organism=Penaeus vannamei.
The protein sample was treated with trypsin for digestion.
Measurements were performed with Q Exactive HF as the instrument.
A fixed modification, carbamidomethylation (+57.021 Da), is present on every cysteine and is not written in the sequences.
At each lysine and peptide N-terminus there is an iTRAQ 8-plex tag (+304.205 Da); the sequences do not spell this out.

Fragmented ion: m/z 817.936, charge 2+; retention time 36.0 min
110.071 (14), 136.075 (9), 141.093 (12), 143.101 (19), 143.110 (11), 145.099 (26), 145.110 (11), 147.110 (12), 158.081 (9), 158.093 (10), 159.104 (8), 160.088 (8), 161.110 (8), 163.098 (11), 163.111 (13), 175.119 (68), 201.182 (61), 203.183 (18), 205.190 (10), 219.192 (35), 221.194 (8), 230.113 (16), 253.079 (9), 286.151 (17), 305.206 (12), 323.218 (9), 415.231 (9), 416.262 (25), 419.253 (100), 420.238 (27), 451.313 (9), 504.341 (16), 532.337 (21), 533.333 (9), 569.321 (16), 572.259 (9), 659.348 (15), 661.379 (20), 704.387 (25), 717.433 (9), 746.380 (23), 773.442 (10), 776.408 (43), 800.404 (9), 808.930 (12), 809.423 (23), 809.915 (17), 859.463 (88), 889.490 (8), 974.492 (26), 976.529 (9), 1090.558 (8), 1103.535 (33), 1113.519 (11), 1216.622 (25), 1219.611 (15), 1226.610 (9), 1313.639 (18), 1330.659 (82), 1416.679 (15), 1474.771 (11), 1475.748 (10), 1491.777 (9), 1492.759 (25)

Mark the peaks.
175.12	y(1)
416.26	y(3)
659.35	y(6)
746.38	y(7)
859.46	y(8)
974.49	y(9)
1103.54	y(10)
1216.62	y(11)
419.25	b(1)
532.34	b(2)
661.38	b(3)
776.41	b(4)
889.49	b(5)
976.53	b(6)
1090.56	b(8)
1219.61	b(9)
158.09	y(1)-NH3
286.15	y(2)-NH3
504.34	a(2)
808.93	precursor-H2O++
809.42	precursor-NH3++

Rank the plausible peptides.
1. NIEDLSGGELQR: 99%

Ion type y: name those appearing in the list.
y1, y3, y6, y7, y8, y9, y10 and y11.